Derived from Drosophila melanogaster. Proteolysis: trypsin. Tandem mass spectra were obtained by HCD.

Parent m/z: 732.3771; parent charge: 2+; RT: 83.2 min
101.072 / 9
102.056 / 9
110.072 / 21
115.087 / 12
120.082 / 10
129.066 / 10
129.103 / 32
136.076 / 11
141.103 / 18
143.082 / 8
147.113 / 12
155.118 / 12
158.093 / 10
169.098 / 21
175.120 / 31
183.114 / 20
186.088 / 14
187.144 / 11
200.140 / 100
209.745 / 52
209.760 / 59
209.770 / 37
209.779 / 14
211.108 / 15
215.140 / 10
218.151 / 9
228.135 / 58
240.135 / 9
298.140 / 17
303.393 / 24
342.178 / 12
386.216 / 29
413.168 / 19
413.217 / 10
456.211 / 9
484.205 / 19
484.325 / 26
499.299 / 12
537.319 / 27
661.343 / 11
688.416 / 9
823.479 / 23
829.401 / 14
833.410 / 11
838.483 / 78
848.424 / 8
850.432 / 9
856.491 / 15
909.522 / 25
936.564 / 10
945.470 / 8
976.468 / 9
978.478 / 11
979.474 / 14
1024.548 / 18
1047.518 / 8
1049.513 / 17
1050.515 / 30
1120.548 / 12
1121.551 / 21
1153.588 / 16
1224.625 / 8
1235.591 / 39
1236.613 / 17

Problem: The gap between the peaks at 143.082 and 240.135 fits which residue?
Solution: Peak-to-peak difference 97.053; matches proline (P), residue mass 97.053.

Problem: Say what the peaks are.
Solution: 175.120 = y1 | 386.216 = y3 | 499.299 = y4 | 838.483 = y7 | 909.522 = y8 | 1024.548 = y9 | 1153.588 = y10 | 1224.625 = y11 | 661.343 = y12++ | 143.082 = b2 | 240.135 = b3 | 158.093 = y1-NH3 | 115.087 = a2 | 298.140 = internal-PAE | 413.168 = internal-PAED | 484.205 = internal-PAEDA | 102.056 = E immonium

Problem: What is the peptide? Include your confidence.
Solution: AAPAEDAPIEIPNR, probability 90%

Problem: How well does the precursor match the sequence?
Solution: m/z calculated: 732.3781. Resulting error: -1.3 ppm.

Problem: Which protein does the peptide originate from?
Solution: Small ribosomal subunit protein mS39 (Ptcd3, A1Z9A8), residues 29 to 42.

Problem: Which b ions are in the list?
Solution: b2 and b3.